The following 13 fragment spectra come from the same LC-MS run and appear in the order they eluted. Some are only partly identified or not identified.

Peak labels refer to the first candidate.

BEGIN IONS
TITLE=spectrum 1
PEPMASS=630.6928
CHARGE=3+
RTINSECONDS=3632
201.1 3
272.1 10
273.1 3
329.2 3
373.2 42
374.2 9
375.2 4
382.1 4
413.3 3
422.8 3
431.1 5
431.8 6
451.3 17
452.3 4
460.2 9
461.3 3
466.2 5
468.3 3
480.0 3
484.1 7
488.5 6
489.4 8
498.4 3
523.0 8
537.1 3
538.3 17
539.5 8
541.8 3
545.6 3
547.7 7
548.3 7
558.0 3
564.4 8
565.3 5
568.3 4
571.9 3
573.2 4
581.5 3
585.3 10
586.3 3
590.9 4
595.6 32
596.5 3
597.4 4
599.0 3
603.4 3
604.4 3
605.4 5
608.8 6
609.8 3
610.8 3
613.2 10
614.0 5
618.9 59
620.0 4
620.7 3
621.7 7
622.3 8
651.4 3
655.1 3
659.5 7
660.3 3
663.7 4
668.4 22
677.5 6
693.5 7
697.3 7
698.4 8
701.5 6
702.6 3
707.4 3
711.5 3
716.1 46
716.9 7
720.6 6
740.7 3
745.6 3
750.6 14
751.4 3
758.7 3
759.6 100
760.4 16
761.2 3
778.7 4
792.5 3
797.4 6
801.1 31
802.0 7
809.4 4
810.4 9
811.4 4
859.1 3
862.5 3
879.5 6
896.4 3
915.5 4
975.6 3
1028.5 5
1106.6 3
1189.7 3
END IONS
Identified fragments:
y2	272.1
y3	373.2
y3+i	374.2
y4	460.2
y4+i	461.3
b8^2	595.6
y11-H2O^2 or y11-NH3^2	613.2
y6	701.5
y6+i	702.6
b10^2	716.1
b11-H2O^2	750.6
b11^2	759.6
b12-H2O^2	801.1
b12^2	810.4
b5	862.5
y8	915.5
b6	975.6
y9	1028.5
b8	1189.7
Likeliest peptide: (tmtpro)-QTNTIIDVQISTPR (confidence 90%)
Share of listed intensity explained: 42%; Backbone bonds with an ion: 6 of 13; Protein: Vascular endothelial growth factor receptor 1 (FLT1, P17948); Taxon: Homo sapiens

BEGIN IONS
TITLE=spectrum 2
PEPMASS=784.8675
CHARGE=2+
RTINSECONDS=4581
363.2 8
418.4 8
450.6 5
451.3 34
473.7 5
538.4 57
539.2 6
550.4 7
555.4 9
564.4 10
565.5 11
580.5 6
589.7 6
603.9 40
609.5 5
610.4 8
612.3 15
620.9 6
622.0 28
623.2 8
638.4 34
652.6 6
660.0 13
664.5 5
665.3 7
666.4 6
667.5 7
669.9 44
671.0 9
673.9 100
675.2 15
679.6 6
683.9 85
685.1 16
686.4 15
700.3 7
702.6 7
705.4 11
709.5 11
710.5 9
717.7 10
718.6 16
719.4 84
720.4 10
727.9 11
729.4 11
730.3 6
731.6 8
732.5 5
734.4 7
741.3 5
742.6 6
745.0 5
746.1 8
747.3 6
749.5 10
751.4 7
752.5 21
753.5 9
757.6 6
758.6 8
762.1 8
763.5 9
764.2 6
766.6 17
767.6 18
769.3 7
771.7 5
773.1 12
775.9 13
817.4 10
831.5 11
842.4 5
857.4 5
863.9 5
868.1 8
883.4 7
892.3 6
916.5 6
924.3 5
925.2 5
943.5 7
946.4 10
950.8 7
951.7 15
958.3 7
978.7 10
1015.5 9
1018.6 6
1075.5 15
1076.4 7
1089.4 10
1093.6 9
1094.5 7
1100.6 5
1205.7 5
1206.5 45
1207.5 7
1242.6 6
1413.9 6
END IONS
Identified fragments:
y3	363.2
b1	418.4
b6^2	538.4
b2	555.4
b7^2	603.9
b8^2	683.9
b3	686.4
b9^2	719.4
y6-H2O	734.4
y6	752.5
y6+i	753.5
precursor-H2O^2	775.9
b4	817.4
y7	883.4
b5	946.4
b6	1075.5
b6+i	1076.4
b7	1206.5
b7+i	1207.5
Likeliest peptide: (tmtpro)-LHMMEEMC(cam)AL (confidence 99%)
Share of listed intensity explained: 35%; Backbone bonds with an ion: 9 of 9

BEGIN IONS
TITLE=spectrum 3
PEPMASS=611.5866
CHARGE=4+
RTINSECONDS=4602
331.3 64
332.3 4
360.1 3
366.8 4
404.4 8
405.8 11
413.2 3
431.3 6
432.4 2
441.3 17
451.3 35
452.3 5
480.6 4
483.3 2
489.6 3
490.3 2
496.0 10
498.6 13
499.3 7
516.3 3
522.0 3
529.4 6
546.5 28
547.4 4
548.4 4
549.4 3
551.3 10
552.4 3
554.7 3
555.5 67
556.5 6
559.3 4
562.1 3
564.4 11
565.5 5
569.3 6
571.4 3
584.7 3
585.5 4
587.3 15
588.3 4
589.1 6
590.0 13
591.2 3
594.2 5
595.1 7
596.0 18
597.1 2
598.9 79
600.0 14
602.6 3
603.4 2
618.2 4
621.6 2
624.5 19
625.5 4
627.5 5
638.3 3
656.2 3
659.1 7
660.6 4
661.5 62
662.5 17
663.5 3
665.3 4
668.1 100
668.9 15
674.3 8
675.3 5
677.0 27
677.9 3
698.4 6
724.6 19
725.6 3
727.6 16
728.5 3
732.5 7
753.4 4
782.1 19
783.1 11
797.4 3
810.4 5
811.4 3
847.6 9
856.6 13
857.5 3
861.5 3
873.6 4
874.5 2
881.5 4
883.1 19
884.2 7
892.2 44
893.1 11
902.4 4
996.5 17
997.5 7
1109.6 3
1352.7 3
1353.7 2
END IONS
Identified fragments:
y3^2	331.3
b1	404.4
b5^2	405.8
b6^2	441.3
y1	451.3
y1+i	452.3
y6^2	496.0
y7^2 or y2-H2O	546.5
b2	551.3
b2+i	552.4
b8^2	555.5
y2	564.4
y2+i	565.5
b9-H2O^2	590.0
y8^2	596.0
b9^2	598.9
y9^2	624.5
b3	638.3
y3	661.5
y3+i	662.5
y10^2	668.1
b11^2	677.0
y11^2	724.6
b12^2	727.6
y4	732.5
b4	753.4
y12^2	782.1
b5	810.4
b5+i	811.4
b14-H2O^2	847.6
b14^2	856.6
y5	861.5
b6	881.5
b15-H2O^2	883.1
b15^2	892.2
b7	996.5
b7+i	997.5
b8	1109.6
b11	1352.7
b11+i	1353.7
Likeliest peptide: (tmtpro)-VFSN(deam)GADLSGVTEEAPLK(tmtpro) (confidence 98%)
Share of listed intensity explained: 73%; Backbone bonds with an ion: 17 of 17; Protein: Alpha-1-antitrypsin (SERPINA1, P01009); Taxon: Homo sapiens

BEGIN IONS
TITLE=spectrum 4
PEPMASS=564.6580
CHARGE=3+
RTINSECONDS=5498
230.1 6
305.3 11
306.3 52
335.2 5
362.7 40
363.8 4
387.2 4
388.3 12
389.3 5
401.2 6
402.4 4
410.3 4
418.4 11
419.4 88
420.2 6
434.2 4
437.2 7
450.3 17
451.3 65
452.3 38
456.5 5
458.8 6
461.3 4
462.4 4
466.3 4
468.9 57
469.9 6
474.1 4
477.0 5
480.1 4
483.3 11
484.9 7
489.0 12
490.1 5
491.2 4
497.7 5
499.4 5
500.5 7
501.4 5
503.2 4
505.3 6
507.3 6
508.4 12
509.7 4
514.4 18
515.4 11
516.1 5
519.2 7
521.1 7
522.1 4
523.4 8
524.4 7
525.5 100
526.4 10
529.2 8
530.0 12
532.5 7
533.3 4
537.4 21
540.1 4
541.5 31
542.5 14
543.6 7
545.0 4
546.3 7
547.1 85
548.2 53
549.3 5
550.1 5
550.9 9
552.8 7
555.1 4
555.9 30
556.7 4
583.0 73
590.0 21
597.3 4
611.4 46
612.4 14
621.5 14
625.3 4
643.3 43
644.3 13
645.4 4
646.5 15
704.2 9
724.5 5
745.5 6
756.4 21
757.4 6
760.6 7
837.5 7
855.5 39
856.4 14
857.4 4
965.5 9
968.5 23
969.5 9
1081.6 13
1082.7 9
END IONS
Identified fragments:
y2^2	306.3
y3^2	362.7
b4	401.2
b8-H2O^2 or y4^2	419.4
y1	451.3
y5^2	468.9
b5	514.4
y6^2	525.5
b10^2	541.5
y7^2	590.0
y2	611.4
y2+i	612.4
b11^2	621.5
b6-H2O	625.3
b6	643.3
b6+i	644.3
y8^2	646.5
y9^2	704.2
y3	724.5
b7	756.4
b7+i	757.4
y10^2	760.6
b8	855.5
b8+i	856.4
b9	968.5
b9+i	969.5
b10	1081.6
b10+i	1082.7
Likeliest peptide: GDLDLELVLLC(cam)K(tmtpro) (confidence 99%)
Share of listed intensity explained: 52%; Backbone bonds with an ion: 10 of 11; Protein: Interleukin enhancer-binding factor 3 (ILF3, Q12906); Taxon: Homo sapiens

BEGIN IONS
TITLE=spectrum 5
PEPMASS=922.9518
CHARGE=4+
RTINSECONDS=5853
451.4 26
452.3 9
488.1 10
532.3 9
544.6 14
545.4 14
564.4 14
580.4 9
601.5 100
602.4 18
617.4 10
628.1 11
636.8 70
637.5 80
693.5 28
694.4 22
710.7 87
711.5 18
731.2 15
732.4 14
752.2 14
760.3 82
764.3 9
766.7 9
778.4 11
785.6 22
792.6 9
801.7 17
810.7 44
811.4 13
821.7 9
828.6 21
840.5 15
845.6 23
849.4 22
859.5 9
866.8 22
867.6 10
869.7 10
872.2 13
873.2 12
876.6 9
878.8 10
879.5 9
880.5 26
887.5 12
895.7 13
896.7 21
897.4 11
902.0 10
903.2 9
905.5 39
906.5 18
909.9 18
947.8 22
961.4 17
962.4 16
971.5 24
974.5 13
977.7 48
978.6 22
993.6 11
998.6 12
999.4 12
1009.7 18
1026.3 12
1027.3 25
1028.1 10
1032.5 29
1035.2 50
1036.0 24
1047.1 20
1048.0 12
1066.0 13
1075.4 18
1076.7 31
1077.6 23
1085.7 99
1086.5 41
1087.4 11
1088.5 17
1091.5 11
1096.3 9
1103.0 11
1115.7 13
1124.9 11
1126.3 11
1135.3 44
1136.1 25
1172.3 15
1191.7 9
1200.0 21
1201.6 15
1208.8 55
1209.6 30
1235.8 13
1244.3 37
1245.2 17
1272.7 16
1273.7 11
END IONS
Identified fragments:
y5	532.3
b3	617.4
b4	732.4
b5	845.6
y9	961.4
b6	974.5
y19^2	977.7
b16^2	1027.3
y20^2	1035.2
y10	1075.4
y21^2	1085.7
b7	1088.5
y22^2	1135.3
b8	1201.6
y23^2	1208.8
y24^2	1244.3
b9	1272.7
b9+i	1273.7
Likeliest peptide: (tmtpro)-QLADLENLAFVTDGNFDSASSLNSDNLDAGNR via the M+1 peak (confidence 75%); (tmtpro)-QLADLENLAFVTDGNFDSASSLNSDN(deam)LDAGNR (confidence 5%)
Protein: tRNA (guanine(27)-N(2))-dimethyltransferase (TRMT1L, Q7Z2T5); Taxon: Homo sapiens

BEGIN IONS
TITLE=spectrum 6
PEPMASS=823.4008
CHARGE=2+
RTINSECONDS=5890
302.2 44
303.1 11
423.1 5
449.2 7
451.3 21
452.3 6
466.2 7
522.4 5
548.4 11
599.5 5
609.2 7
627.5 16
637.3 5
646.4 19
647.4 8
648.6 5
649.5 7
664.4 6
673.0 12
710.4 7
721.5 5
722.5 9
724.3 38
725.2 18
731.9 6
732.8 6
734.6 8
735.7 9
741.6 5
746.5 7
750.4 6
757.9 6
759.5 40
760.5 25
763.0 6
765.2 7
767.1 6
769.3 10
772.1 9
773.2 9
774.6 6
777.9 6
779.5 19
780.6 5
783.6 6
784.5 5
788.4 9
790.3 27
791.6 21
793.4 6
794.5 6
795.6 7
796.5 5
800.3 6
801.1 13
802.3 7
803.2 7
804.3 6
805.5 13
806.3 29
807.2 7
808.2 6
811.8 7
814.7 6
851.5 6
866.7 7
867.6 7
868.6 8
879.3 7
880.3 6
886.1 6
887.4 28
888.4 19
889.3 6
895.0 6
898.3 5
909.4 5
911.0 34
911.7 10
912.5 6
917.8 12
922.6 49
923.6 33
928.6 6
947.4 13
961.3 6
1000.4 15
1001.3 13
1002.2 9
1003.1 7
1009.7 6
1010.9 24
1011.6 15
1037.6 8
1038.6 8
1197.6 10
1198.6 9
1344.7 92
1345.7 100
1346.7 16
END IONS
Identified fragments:
y2	302.2
y3	449.2
y4	609.2
b3	646.4
b3+i	647.4
y5	724.3
y5+i	725.2
b4-H2O	741.6
b4	759.5
b4+i	760.5
y6	887.4
y6+i	888.4
b5	922.6
b5+i	923.6
y7	1000.4
b6	1037.6
b7	1197.6
b8	1344.7
Likeliest peptide: (tmtpro)-DLLLYDC(cam)M(ox)PW (confidence 99%)
Share of listed intensity explained: 36%; Backbone bonds with an ion: 6 of 9; Protein: Beta-2-syntrophin (SNTB2, Q13425); Taxon: Homo sapiens

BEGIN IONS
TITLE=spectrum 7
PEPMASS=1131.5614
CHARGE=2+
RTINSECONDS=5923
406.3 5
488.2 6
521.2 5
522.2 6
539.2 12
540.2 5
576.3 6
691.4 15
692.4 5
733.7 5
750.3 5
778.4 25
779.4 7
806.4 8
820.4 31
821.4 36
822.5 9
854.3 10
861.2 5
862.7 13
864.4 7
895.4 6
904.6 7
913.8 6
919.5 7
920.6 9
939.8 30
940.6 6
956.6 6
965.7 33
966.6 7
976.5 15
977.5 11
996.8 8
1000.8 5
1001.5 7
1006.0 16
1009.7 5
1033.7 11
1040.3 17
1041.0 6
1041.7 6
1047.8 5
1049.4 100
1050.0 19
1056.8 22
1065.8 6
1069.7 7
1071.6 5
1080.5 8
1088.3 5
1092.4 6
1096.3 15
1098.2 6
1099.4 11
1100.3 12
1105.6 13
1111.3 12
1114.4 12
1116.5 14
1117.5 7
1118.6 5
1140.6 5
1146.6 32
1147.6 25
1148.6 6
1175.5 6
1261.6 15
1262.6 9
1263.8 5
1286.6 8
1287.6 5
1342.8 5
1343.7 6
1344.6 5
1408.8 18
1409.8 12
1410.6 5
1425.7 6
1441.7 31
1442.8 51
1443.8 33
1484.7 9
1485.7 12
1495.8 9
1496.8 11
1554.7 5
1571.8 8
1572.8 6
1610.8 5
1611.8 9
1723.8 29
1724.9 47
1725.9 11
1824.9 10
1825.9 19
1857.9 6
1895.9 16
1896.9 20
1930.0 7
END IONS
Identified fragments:
b1	406.3
y5-H2O	521.2
y5-NH3	522.2
y5	539.2
y5+i	540.2
b3	576.3
b4	691.4
b4+i	692.4
b5	778.4
b5+i	779.4
y8	854.3
b7	976.5
b7+i	977.5
y9	1001.5
b8	1033.7
y10-NH3	1099.4
y10	1116.5
y10+i	1117.5
b9	1146.6
b9+i	1147.6
b10	1261.6
b10+i	1262.6
y12	1286.6
y12+i	1287.6
b11	1408.8
b11+i	1409.8
y14	1484.7
b12	1495.8
y15-NH3	1554.7
y15	1571.8
y15+i	1572.8
b13	1610.8
b14	1723.8
b15	1824.9
b16	1895.9
b16+i	1896.9
Likeliest peptide: (tmtpro)-TGLDSPTGIDFSDITANSF (confidence 99%)
Share of listed intensity explained: 33%; Backbone bonds with an ion: 14 of 18; Protein: Fibronectin (FN1, P02751); Taxon: Homo sapiens

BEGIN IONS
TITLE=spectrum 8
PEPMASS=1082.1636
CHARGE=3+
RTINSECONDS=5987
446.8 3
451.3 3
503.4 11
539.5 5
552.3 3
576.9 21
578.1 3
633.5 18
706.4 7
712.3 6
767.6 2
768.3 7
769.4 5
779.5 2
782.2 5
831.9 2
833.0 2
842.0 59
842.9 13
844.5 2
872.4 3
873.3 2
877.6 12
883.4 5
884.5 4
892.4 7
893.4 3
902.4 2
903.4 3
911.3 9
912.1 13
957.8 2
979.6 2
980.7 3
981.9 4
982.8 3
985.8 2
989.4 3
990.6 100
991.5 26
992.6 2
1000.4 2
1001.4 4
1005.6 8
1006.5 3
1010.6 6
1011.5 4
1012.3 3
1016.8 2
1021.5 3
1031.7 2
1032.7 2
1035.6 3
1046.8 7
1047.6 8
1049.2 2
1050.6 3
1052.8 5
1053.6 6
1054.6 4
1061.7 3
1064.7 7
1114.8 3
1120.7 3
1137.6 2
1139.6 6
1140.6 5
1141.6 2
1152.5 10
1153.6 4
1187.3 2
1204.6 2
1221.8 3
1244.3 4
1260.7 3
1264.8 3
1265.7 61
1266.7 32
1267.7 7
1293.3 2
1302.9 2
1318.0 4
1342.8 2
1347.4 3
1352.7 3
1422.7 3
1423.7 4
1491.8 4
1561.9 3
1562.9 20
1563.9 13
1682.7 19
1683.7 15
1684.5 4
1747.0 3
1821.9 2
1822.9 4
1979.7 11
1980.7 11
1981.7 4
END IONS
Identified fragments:
b7^2	503.4
b8^2	576.9
b9^2	633.5
b5	706.4
y13^2	842.0
y6	872.4
y14^2	877.6
b6	892.4
b6+i	893.4
y16^2	990.6
y7	1001.4
b7	1005.6
b7+i	1006.5
y18^2	1120.7
b8	1152.5
b8+i	1153.6
b9	1265.7
b9+i	1266.7
b11	1491.8
b12	1562.9
b12+i	1563.9
y13	1682.7
y13+i	1683.7
y16	1979.7
y16+i	1980.7
Likeliest peptide: (tmtpro)-ASGADWLFIPEAPPEDGWENFM(ox)C(cam)ER (confidence 90%)
Share of listed intensity explained: 60%; Backbone bonds with an ion: 9 of 24; Protein: ATP-dependent 6-phosphofructokinase, liver type (PFKL, P17858); Taxon: Homo sapiens

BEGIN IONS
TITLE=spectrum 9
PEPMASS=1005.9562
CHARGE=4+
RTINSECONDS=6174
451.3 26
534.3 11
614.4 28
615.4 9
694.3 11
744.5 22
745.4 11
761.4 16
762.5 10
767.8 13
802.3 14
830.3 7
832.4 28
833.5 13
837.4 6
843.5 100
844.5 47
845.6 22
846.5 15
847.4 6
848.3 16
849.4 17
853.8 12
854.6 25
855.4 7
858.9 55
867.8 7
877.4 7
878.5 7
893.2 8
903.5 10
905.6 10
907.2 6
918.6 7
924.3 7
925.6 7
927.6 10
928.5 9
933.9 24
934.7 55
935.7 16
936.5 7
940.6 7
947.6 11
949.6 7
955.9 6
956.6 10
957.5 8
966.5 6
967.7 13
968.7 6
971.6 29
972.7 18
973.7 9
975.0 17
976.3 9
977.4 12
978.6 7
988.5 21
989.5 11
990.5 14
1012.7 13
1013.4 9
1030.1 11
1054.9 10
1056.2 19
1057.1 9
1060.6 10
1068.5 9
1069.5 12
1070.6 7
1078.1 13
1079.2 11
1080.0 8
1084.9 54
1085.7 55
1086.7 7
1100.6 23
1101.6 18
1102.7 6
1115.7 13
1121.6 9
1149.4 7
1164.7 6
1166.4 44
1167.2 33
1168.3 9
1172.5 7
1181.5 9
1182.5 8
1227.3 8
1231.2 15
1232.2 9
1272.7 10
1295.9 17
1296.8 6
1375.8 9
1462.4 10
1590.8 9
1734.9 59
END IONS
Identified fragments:
y1	451.3
b2	534.3
y2 or b3-NH3	614.4
b4	744.5
b4+i	745.4
y3	761.4
y3+i	762.5
y4	832.4
y4+i	833.5
b5	843.5
b5+i	844.5
y5	903.5
b14^2	955.9
b6	971.6
b6+i	972.7
y6	990.5
b15^2	1012.7
y15^2	1056.2
b16^2	1078.1
y16^2	1084.9
b7	1100.6
b7+i	1101.6
y7	1121.6
y17^2	1166.4
b9	1272.7
Likeliest peptide: (tmtpro)-NDPLVQEN(deam)GC(cam)EEYGIMC(cam)PMEEVMSAAM(ox)YK(tmtpro) (confidence 80%)

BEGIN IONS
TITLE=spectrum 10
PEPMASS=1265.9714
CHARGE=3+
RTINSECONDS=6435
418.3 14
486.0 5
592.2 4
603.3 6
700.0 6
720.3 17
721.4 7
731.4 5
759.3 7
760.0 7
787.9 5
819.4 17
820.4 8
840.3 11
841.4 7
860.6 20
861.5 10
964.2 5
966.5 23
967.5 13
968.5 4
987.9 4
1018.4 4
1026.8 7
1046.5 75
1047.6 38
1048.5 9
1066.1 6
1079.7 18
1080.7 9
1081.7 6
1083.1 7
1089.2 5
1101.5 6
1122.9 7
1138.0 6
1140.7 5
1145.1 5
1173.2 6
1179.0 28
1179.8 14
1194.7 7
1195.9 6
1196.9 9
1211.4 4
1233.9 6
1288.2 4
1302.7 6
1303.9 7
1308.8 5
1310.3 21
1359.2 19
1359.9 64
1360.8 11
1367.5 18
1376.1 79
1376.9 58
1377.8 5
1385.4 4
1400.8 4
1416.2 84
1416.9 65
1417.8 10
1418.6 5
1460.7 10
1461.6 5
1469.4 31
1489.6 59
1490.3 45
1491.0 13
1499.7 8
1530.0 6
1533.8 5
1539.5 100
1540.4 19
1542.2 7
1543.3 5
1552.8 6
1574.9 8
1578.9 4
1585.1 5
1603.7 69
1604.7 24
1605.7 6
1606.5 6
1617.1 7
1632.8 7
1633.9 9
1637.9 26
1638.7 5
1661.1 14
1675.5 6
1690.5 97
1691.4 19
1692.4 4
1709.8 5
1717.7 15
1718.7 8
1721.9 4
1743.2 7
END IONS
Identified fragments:
b1	418.3
y6	720.3
y6+i	721.4
b4	731.4
y7	819.4
y7+i	820.4
b5	860.6
b5+i	861.5
y8	966.5
y8+i	967.5
b6	1046.5
b6+i	1047.6
y19^2	1066.1
y9	1079.7
y9+i	1080.7
y20^2	1122.9
y21^2	1173.2
b19^2	1194.7
b22^2	1359.2
y25^2	1376.1
b23^2	1416.2
b24^2	1489.6
b11	1552.8
y14	1632.8
a12	1637.9
Likeliest peptide: (tmtpro)-IPSEEWPNPPTLQEAGLSHTEVLFVQDLTDE (confidence 99%)
Share of listed intensity explained: 35%; Backbone bonds with an ion: 13 of 30; Protein: FAS-associated factor 2 (FAF2, Q96CS3); Taxon: Homo sapiens

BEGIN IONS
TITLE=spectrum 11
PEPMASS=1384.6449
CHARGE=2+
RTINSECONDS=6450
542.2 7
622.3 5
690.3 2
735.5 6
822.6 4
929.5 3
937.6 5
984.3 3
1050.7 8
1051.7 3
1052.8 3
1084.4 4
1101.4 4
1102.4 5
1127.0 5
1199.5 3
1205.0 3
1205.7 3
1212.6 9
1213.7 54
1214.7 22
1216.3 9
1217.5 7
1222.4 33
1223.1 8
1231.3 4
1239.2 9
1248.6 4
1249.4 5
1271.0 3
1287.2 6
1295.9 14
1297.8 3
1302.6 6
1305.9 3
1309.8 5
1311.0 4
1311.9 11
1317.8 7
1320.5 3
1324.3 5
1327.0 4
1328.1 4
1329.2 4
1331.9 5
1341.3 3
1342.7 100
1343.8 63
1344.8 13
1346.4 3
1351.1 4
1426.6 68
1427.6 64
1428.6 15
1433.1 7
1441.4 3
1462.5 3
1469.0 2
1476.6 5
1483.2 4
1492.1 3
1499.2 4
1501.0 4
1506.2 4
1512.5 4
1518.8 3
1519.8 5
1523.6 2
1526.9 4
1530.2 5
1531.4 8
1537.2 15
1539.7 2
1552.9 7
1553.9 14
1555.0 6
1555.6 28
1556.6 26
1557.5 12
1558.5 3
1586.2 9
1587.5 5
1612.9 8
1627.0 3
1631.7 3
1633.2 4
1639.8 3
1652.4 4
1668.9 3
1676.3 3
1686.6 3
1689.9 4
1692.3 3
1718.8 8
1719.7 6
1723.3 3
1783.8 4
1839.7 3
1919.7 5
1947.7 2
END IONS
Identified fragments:
b4	735.5
b5	822.6
y7	929.5
b6	937.6
b7	1050.7
b7+i	1051.7
y9-NH3	1084.4
y9	1101.4
y10-NH3	1199.5
b8	1213.7
b8+i	1214.7
y10	1216.3
b9	1342.7
b9+i	1343.8
y12	1426.6
y12+i	1427.6
b11	1552.9
y13	1555.6
y13+i	1556.6
y14	1718.8
y14+i	1719.7
Likeliest peptide: (tmtpro)-FVAISDLYEPIDDGC(cam)ESQVFC(cam) (confidence 99%)
Share of listed intensity explained: 54%; Backbone bonds with an ion: 9 of 20; Protein: Rab GDP dissociation inhibitor alpha (GDI1, P31150); Taxon: Homo sapiens

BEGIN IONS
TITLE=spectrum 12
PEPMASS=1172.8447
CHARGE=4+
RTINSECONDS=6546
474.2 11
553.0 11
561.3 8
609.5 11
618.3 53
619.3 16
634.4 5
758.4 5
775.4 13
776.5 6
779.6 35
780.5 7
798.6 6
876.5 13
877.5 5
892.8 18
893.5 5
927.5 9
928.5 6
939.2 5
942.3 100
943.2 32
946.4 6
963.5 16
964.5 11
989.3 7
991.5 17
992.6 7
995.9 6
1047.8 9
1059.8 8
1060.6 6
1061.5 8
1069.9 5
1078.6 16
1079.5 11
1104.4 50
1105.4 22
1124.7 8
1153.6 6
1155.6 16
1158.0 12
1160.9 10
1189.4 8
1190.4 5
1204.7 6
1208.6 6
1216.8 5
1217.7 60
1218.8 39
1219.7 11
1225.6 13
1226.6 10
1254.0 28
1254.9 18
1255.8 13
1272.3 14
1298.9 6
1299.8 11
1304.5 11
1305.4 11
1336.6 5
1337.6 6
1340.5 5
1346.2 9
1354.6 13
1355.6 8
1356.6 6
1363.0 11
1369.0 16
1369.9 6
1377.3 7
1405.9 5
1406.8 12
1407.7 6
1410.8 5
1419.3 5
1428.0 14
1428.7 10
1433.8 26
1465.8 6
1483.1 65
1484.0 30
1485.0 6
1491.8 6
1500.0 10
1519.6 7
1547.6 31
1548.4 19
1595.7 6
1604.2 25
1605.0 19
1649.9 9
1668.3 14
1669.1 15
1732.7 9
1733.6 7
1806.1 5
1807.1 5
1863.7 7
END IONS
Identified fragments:
y5	474.2
b7^2	553.0
y6	561.3
b8^2	609.5
y7	618.3
y7+i	619.3
b3	634.4
y8-NH3	758.4
y8	775.4
y8+i	776.5
b11^2	779.6
y9 or b5	876.5
b13^2	892.8
b14^2	942.3
y10-NH3	946.4
y10	963.5
y10+i	964.5
b6	991.5
b6+i	992.6
b16^2	1047.8
y11-NH3	1061.5
y11	1078.6
y11+i	1079.5
b17^2	1104.4
y32^3	1158.0
b18^2	1160.9
b19^2	1189.4
y12-NH3	1208.6
b8	1217.7
b8+i	1218.8
y12	1225.6
y12+i	1226.6
b20^2	1254.0
b21^2	1304.5
y13-H2O	1336.6
y13-NH3	1337.6
y25-H2O^2	1346.2
y13	1354.6
y13+i	1355.6
b22^2	1369.0
b24^2	1483.1
b25^2	1547.6
y15	1595.7
b26^2	1604.2
b27^2	1668.3
b28^2	1732.7
b29^2	1806.1
Likeliest peptide: (tmtpro)-LSELEDLLPSRPEVPNIIGETEEVELQEFDSTR(cit)GSGGGQR (confidence 90%)
Share of listed intensity explained: 62%; Backbone bonds with an ion: 25 of 39; Protein: DnaJ homolog subfamily A member 2 (DNAJA2, O60884); Taxon: Homo sapiens

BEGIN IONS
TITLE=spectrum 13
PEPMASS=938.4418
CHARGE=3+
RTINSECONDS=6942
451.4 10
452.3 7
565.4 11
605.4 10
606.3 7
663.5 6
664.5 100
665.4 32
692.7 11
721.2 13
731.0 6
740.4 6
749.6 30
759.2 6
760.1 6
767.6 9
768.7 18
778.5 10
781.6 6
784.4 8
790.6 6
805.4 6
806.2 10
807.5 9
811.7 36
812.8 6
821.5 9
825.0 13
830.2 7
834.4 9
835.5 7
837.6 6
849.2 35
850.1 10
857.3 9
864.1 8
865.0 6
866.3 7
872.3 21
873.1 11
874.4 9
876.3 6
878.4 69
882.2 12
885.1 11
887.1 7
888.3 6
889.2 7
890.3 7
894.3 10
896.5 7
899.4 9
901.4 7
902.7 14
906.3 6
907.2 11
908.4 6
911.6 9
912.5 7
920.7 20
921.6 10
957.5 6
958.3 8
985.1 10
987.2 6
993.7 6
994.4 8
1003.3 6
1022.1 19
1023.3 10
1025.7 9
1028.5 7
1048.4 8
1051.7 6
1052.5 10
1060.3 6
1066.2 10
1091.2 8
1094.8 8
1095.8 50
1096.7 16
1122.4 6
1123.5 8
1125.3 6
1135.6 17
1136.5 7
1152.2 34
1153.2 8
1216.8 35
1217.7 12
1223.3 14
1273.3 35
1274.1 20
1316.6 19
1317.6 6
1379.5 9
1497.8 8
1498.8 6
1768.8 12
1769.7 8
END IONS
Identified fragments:
b2	565.4
b3	664.5
b3+i	665.4
b10-H2O^2	740.4
b10^2	749.6
b5	876.3
y7	899.4
b13^2	958.3
b14^2	1022.1
y8	1028.5
b15^2	1095.8
b16^2	1152.2
b17^2	1216.8
b18^2	1273.3
y10 or b19^2	1316.6
b10	1497.8
b10+i	1498.8
Likeliest peptide: (tmtpro)-FLVPDM(ox)MDDIC(cam)QEQFLELSY (confidence 65%); (tmtpro)-FLVPDMM(ox)DDIC(cam)QEQFLELSY (confidence 25%)
Protein: KH domain-containing, RNA-binding, signal transduction-associated protein 1 (KHDRBS1, Q07666); Taxon: Homo sapiens

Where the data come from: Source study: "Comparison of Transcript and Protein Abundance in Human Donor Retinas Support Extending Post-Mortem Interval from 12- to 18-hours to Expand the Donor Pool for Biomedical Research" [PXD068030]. Sample origin: Homo sapiens. The sample: material: retina (macular punch inferior to fovea); mixed in multiplex: post-mortem interval 12 h and 18 h, 7 donors; fraction: high pH fraction 23% acetonitrile. The digesting enzyme was trypsin. Peptides were fragmented with CID and the spectra were recorded on Orbitrap Eclipse. Fragments were measured at unit resolution, so match them within 0.5 m/z.